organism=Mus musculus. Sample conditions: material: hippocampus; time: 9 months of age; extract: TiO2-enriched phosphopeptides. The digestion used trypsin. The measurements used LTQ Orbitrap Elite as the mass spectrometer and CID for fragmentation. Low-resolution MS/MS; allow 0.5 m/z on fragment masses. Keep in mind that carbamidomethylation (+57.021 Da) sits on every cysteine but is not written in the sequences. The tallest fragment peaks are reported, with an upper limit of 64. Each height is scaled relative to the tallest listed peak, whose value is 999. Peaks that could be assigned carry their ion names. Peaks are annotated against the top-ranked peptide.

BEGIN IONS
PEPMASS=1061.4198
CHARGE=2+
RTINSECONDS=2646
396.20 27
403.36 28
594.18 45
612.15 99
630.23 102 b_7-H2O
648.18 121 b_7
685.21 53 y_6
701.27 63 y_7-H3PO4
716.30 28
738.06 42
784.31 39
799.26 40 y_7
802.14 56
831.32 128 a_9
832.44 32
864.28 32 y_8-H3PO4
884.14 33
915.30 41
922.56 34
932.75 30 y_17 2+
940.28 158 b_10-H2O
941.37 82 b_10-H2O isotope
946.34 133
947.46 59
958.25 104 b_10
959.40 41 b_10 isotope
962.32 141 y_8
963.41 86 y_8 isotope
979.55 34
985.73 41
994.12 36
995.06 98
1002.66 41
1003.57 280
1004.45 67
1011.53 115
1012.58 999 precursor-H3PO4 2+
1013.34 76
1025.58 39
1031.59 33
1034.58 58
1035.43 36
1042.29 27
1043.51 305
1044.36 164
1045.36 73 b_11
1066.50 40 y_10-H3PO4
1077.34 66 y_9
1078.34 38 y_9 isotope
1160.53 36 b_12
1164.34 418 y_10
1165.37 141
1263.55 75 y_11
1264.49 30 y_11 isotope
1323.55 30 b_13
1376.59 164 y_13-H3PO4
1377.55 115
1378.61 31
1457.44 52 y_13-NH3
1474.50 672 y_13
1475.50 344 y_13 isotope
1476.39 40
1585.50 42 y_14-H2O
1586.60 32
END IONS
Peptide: EGASSSEPNVSDYNS(ph)DNAAK
Estimated probability: 0.99
Alternative assignments: none
Mods: phosphorylation on S15
Molecular formula: C81H125N24O41P
Intensity explained: 63%
Backbone bonds with an ion: 8 of 19
Protein: Diacylglycerol kinase gamma (Dgkg, Q91WG7)
Protein positions: 93-112
Organism: Mus musculus
Neutral mass: 2120.825 Da